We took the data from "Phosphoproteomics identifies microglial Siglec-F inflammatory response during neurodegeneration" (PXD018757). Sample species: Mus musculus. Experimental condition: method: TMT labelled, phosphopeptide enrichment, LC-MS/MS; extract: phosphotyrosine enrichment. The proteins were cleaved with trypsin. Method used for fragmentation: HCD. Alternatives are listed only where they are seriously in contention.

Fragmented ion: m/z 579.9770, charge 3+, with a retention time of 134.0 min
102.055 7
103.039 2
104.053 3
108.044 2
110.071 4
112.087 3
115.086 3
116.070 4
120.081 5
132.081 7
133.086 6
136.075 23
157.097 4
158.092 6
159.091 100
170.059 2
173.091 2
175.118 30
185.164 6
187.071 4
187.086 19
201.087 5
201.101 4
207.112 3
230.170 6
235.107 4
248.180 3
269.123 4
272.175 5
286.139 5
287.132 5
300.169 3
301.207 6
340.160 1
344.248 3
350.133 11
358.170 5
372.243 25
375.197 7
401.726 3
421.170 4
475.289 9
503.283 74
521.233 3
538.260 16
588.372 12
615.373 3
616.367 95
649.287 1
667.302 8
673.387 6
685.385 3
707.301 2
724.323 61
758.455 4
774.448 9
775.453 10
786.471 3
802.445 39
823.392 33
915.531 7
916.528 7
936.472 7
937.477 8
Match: (+229.16)-AAMIWIVGEYAER (confidence 0.99)
Mods: a TMT 6/10/11-plex tag on the N-terminus
Chemical formula: C77[13C]4H125N18[15N]O21S
Calculated monoisotopic mass: 1736.9123 Da
Matched intensity: 86%
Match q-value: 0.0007
Precursor neutral mass: 1736.909 Da
Fragment assignments:
imm. E 102.055
imm. M 104.053
imm. R-NH3 112.087
imm. Y 136.075
VG internal 157.097
y1-NH3 158.092
imm. W 159.091
AE-CO internal 173.091
y1 175.118
GE internal 187.071
AE internal 201.087
YA-CO internal 207.112
intact tag 230.170
YA internal 235.107
IW-CO internal 272.175
VGE internal 286.139
y2-NH3 287.132
IW internal 300.169
b1 301.207
a2 344.248
GEY internal 350.133
y3-NH3 358.170
b2 372.243
y3 375.197
GEYA internal 421.170
a3 475.289
b3 503.283
y4-NH3 521.233
y4 538.260
a4 588.372
b4 616.367
y5-H2O 649.287
y5 667.302
y6-NH3 707.301
y6 724.323
a5 774.448
b5 802.445
y7 823.392
b6 915.531
b6 M+1 916.528
y8 936.472
y8 M+1 937.477